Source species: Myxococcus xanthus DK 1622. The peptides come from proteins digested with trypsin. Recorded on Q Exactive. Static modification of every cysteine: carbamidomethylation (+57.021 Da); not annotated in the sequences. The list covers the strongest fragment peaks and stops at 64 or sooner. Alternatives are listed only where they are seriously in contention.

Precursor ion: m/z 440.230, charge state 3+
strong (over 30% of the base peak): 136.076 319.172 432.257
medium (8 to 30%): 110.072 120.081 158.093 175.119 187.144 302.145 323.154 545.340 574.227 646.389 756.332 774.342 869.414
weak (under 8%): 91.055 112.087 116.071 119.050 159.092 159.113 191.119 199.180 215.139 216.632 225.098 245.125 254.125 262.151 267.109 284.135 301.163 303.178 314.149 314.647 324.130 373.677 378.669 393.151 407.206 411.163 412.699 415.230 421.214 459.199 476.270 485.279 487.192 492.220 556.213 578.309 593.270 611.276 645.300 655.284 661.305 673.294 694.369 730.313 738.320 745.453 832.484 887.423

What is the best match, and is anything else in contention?
YGEHSVTLLGSR - firm, 99%

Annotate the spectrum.
  175.119 y1 +R
  262.151 y2 +S
  319.172 y3 +G
  432.257 y4 +L
  216.632 y4(2+)
  545.340 y5 +L
  646.389 y6 +T
  745.453 y7 +V
  832.484 y8 +S
  485.279 y9(2+) +H
  578.309 y11(2+) +GE
  487.192 b4
  574.227 b5 +S
  673.294 b6 +V
  774.342 b7 +T
  887.423 b8 +L
  158.093 y1-NH3
  245.125 y2-NH3
  301.163 y3-H2O
  302.145 y3-NH3
  415.230 y4-NH3
  476.270 y9-H2O(2+)
  556.213 b5-H2O
  655.284 b6-H2O
  756.332 b7-H2O
  378.669 b7-H2O(2+)
  869.414 b8-H2O
  459.199 a4
  645.300 a6
  187.144 int TL-CO
  215.139 int TL
  225.098 int HS
  267.109 int EH
  324.130 int GEH
  411.163 int GEHS
  110.072 immonium H
  112.087 immonium R-NH3
  136.076 immonium Y

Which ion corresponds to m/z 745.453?
The peak at m/z 745.453 belongs to y7, i.e. the last 7 residues (VTLLGSR), charge 1+.